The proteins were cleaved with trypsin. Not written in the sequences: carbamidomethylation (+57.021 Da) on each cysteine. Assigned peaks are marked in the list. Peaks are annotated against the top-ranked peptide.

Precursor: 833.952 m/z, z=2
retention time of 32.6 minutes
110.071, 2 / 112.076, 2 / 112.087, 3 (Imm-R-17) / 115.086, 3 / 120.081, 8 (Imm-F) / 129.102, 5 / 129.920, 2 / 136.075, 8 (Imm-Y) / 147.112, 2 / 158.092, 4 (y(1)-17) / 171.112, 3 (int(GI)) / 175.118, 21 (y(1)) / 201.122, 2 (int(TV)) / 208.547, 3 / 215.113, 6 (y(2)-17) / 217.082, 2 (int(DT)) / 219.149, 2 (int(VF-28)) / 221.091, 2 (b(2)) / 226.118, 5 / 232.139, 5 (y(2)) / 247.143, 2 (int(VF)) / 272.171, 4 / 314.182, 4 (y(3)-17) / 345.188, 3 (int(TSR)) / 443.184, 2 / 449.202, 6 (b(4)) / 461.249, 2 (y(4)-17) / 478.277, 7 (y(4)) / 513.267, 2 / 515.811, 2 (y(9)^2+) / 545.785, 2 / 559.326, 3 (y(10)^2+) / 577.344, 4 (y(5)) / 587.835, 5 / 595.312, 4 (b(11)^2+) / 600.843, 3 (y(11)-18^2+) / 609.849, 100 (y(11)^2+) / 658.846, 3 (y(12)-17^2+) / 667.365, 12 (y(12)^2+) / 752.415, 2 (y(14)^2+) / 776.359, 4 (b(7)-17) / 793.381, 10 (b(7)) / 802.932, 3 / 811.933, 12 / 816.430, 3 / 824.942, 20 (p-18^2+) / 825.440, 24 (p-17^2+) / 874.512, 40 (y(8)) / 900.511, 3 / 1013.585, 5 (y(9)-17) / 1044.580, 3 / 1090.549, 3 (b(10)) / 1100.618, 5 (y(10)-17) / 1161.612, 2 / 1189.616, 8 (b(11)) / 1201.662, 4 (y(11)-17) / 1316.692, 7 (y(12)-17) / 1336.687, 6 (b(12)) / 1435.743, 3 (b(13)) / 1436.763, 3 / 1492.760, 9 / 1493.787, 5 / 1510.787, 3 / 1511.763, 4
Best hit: YGIDTSRPTVVFVGR, very strong, 99%
Backbone bonds with an ion: 12 of 14
Stretches of unproven order: P8-V10